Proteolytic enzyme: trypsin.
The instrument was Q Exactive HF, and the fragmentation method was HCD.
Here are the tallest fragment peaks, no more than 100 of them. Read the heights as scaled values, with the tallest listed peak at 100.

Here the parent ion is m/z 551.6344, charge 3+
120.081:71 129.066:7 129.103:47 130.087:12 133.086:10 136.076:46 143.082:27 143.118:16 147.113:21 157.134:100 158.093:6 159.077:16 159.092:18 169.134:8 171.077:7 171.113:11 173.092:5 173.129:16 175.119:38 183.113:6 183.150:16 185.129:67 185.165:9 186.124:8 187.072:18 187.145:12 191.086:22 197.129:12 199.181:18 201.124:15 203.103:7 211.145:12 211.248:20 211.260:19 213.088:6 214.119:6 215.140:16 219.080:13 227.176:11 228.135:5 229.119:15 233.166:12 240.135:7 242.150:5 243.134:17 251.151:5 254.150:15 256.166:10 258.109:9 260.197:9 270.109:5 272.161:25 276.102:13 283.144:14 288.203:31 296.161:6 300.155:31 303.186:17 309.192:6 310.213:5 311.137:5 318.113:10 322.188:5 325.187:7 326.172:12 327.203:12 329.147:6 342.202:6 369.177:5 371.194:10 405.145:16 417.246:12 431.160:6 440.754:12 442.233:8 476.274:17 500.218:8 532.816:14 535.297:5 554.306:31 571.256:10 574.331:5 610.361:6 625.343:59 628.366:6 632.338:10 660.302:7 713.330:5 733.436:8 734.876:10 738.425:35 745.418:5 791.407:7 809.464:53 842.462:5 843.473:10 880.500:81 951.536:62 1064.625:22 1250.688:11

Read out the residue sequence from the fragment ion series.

The neutral mass calculated from the precursor m/z 551.6344 and charge 3+ is 1651.881 Da.

From the C-terminus, the y series, with water plus one proton (19.018) as its origin:
y1 175.119: +156.101 = R
y2 288.203: +113.084 = L/I
y3 417.246: +129.043 = E
y4 554.306: +137.060 = H
y5 625.343: +71.037 = A
y6 738.425: +113.082 = L/I
y7 809.464: +71.039 = A
y8 880.500: +71.036 = A
y9 951.536: +71.036 = A
y10 1064.625: +113.089 = L/I
y? 1250.688: +186.063 = a gap consistent with W, or A + D, or E + G
From the final y ion to the whole peptide (MH+): 402.20 = a stretch of undetermined residues

Reading the b ions from the N-terminus, with a proton (1.007) as the start:
b2 185.129: +184.122 = a gap consistent with A + L/I
b3 272.161: +87.032 = S

Given the precursor mass, the b ion at 272.161 and the y ion at 1250.688 break bonds that are 131.05 apart: M

Reading, N- to C-terminus: (184.122 Da)SM(186.063 Da)LAAALAHELR (unresolved stretches are given as masses). Mass does not tell L from I, so L stands for either.

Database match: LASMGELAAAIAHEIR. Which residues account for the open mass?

- LA: calculated 184.121, observed 184.122
- GE: calculated 186.064, observed 186.063
The whole peptide comes to 1651.872 Da, against 1651.881 measured.

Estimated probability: 0.99
Fragment assignments: y1 (175.119) | y2 (288.203) | y3 (417.246) | y4 (554.306) | y5 (625.343) | y6 (738.425) | y7 (809.464) | y8 (880.500) | y8++ (440.754) | y9 (951.536) | y9++ (476.274) | y10 (1064.625) | y10++ (532.816) | y12 (1250.688) | b2 (185.129) | b3 (272.161) | y1-NH3 (158.093) | b3-H2O (254.150) | b6-H2O (571.256) | a2 (157.134) | int AA (143.082) | int AS (159.077) | int GE (187.072) | int SM-CO (191.086) | int AAA (214.119) | int EL-CO (215.140) | int SM (219.080) | int EL (243.134) | int LAA (256.166) | int SMG (276.102) | int GEL (300.155) | int MGE (318.113) | int IAH (322.188) | int LAAA (327.203) | int GELA (371.194) | int SMGE (405.145)